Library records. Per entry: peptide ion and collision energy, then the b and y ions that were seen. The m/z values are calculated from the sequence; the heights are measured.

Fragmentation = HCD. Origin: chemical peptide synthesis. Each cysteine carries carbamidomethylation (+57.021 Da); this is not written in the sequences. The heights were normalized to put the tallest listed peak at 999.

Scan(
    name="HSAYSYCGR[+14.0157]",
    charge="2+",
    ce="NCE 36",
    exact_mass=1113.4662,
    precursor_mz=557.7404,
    mzs=[189.135,225.098,246.156,296.135,406.187,459.199,569.250,656.282,819.345,890.383,977.415],
    intensities=[110,579,40,90,50,30,90,280,340,659,999],
    label=["y1","b2","y2","b3","y3","b4","y4","y5","y6","y7","y8"]
)

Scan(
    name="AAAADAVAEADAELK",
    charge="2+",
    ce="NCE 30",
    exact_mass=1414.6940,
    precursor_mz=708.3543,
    mzs=[143.081,147.113,214.119,260.197,285.156,389.239,400.183,460.277,471.220,570.288,575.304,641.325,646.341,770.368,775.383,846.420,945.489,1016.526,1131.553,1202.590,1273.627],
    intensities=[380,70,599,120,150,60,330,170,240,110,90,30,200,20,280,999,450,250,330,150,60],
    label=["b2","y1","b3","y2","b4","y3","b5","y4","b6","b7","y5","b8","y6","b9","y7","y8","y9","y10","y11","y12","y13"]
)

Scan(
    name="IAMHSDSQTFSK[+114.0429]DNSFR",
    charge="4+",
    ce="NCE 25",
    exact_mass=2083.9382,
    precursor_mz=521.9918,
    mzs=[175.119,185.128,322.187,328.147,371.663,372.181,405.863,409.219,435.692,440.717,453.228,484.233,486.216,523.262,540.260,557.767,590.599,608.291,634.280,638.289,655.287,657.959,715.837,742.319,816.866,870.377,880.427,885.396,967.459,971.425,1114.528],
    intensities=[70,180,110,50,80,300,40,210,120,140,40,500,80,240,50,470,210,599,460,420,90,999,40,210,140,130,120,60,290,80,70],
    label=["y1","b2","y2","b6 2+","b7 2+","y8 3+","y9 3+","y3","b8 2+","y6 2+","b4","y7 2+","b9 2+","y4","b5","y8 2+","y14 3+","y9 2+","y15 3+","y5","b6","y16 3+","y11 2+","b7","y13 2+","b8","y6","y14 2+","y7","b9","y8"]
)

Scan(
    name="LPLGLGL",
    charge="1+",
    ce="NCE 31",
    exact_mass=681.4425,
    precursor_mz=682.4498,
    mzs=[189.123,211.144,324.228,359.229,381.250,494.334,551.355,569.366],
    intensities=[70,619,210,90,909,300,240,999],
    label=["y2","b2","b3","y4","b4","b5","b6","y6"]
)

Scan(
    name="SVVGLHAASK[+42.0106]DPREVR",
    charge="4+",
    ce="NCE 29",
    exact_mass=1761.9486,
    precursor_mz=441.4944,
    mzs=[175.119,187.108,274.187,328.696,436.565,474.260,493.267,514.778,526.290,550.296,585.815,654.344,656.384,739.397],
    intensities=[20,80,50,999,70,10,40,20,140,70,160,50,20,20],
    label=["y1","b2","y2","y5 2+","y11 3+","y12 3+","y13 3+","y8 2+","y14 3+","y9 2+","y10 2+","y11 2+","y5","y13 2+"]
)

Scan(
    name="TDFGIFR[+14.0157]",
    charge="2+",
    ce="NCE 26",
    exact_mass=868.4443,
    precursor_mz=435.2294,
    mzs=[189.135,217.082,327.192,336.203,364.150,421.172,449.287,506.309,653.377,768.404],
    intensities=[60,509,100,190,20,30,160,759,999,190],
    label=["y1","b2","y5 2+","y2","b3","b4","y3","y4","y5","y6"]
)

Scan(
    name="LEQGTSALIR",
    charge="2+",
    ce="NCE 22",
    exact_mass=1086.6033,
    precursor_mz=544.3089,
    mzs=[175.119,243.134,288.203,371.193,401.287,423.246,428.214,472.324,487.767,529.262,559.356,616.294,660.404,687.331,717.425,800.415,845.484,913.499,974.527],
    intensities=[90,669,80,280,70,999,40,80,160,60,200,20,120,20,649,30,799,30,40],
    label=["y1","b2","y2","b3","y3","y8 2+","b4","y4","y9 2+","b5","y5","b6","y6","b7","y7","b8","y8","b9","y9"]
)

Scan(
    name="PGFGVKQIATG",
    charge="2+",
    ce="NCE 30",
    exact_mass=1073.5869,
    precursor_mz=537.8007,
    mzs=[155.081,177.087,248.124,302.150,357.700,359.171,414.242,449.761,458.240,500.285,586.335,617.362,714.393,773.452,827.477,898.515,920.520,977.541],
    intensities=[430,999,150,150,90,230,70,190,619,110,180,240,250,180,370,689,160,200],
    label=["b2","y2","y3","b3","b7 2+","b4","b8 2+","b9 2+","b5","b10 2+","b6","y6","b7","y8","b8","b9","y9","y10"]
)

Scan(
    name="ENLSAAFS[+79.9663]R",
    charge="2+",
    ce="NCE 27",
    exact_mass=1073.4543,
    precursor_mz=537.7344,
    mzs=[175.119,244.093,342.117,357.177,444.209,489.186,560.223,631.260,718.292,831.376],
    intensities=[120,869,90,200,40,80,450,629,999,310],
    label=["y1","b2","y2","b3","b4","y3","y4","y5","y6","y7"]
)

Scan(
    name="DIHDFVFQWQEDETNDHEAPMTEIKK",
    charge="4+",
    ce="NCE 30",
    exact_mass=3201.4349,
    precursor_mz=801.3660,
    mzs=[147.113,275.208,366.177,388.292,437.708,481.204,517.334,592.311,594.777,618.382,628.273,706.846,723.328,727.341,757.369,821.891,846.475,874.409,879.404,917.512,943.925,1002.468,1007.955,1046.555,1100.994,1183.614,1188.547,1513.732],
    intensities=[80,210,150,80,60,260,20,80,30,30,490,50,30,999,190,140,300,400,250,180,669,539,250,100,270,110,80,30],
    label=["y1","y2","b3","y3","b7 2+","b4","y4","y10 2+","b9 2+","y5","b5","y12 2+","b11 2+","b6","y13 2+","y14 2+","y7","b7","y15 2+","y8","y16 2+","b8","y17 2+","y9","y18 2+","y10","b9","y13"]
)

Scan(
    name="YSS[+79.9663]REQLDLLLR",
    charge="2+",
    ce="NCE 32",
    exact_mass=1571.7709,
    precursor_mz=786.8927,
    mzs=[175.119,288.203,401.287,514.371,578.346,629.398,661.845,742.482,870.541,999.583,1059.414],
    intensities=[509,60,60,999,220,90,60,80,140,170,50],
    label=["y1","y2","y3","y4","y9 2+","y5","y10 2+","y6","y7","y8","b8"]
)

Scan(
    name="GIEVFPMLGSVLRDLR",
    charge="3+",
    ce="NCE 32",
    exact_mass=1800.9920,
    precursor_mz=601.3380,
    mzs=[171.113,175.119,288.203,300.155,399.224,458.272,514.814,546.292,580.334,628.861,702.395,751.929,771.484,816.451,858.516,915.537],
    intensities=[340,140,639,270,100,30,50,30,80,999,869,470,10,619,20,20],
    label=["b2","y1","y2","b3","b4","y8 2+","y9 2+","b5","y10 2+","y11 2+","y12 2+","y13 2+","y6","y14 2+","y7","y8"]
)

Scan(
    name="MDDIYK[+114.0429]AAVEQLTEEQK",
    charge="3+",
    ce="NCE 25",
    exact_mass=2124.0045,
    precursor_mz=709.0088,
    mzs=[147.113,247.075,275.171,317.656,362.102,374.198,404.214,438.227,475.186,502.748,511.734,533.257,552.283,561.268,587.801,623.320,625.790,634.304,638.249,689.819,744.389,746.361,747.388,796.885,825.920,875.447,880.387,882.462,939.976,951.424,997.489,1004.490,1022.461,1103.558,1121.530,1174.595,1245.632,1250.572,1378.631],
    intensities=[100,330,140,20,699,40,140,90,310,110,100,260,80,70,30,50,80,999,210,130,380,70,619,40,959,539,160,130,290,140,310,719,320,300,190,370,220,70,50],
    label=["y1","b2","y2","y5 2+","b3","y6 2+","y3","y7 2+","b4","y8 2+","b8 2+","y4","y9 2+","b9 2+","y10 2+","y11 2+","b10 2+","y5","b5","b11 2+","y12 2+","b12 2+","y6","b13 2+","y13 2+","y7","b6","y14 2+","y15 2+","b7","y16 2+","y8","b8","y9","b9","y10","y11","b10","b11"]
)

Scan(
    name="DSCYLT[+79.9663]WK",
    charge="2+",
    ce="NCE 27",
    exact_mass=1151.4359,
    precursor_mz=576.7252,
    mzs=[147.113,203.066,333.192,363.097,475.696,514.206,526.160,627.290,639.244,790.354,950.384],
    intensities=[490,350,330,460,559,519,170,430,160,999,420],
    label=["y1","b2","y2","b3","y6 2+","y3","b4","y4","b5","y5","y6"]
)